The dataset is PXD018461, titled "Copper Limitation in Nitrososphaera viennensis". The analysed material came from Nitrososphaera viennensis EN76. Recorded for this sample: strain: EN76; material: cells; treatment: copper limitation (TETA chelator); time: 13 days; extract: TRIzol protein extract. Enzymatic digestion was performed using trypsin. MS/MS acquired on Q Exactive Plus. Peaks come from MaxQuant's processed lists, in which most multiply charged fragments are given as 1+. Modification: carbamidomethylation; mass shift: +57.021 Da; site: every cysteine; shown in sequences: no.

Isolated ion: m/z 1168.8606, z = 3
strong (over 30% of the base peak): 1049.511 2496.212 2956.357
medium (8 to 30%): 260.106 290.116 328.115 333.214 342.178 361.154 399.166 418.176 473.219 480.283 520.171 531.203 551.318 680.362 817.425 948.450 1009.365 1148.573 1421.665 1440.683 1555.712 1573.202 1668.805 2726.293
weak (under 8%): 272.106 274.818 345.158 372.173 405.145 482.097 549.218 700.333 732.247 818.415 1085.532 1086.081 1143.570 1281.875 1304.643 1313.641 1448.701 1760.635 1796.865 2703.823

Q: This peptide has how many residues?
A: 31 residues long.

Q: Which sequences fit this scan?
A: AGMTGMDDTEPDDIKMKLDEYVTMHEAFSVK [0.99]

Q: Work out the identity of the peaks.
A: 260.106 (b3), 272.106 (GMT-H2O internal), 290.116 (GMT internal), 328.115 (PDD internal), 333.214 (y3), 361.154 (b4), 405.145 (TGMD internal), 418.176 (b5), 480.283 (y4), 531.203 (b6-H2O), 549.218 (b6), 551.318 (y5), 680.362 (y6), 700.333 (PDDIKM internal), 817.425 (y7), 948.450 (y8), 1009.365 (b10), 1049.511 (y9), 1148.573 (y10), 1440.683 (y12), 1555.712 (y13), 1668.805 (y14), 1796.865 (y15), 2496.212 (y21), 2726.293 (y23), 2956.357 (y25)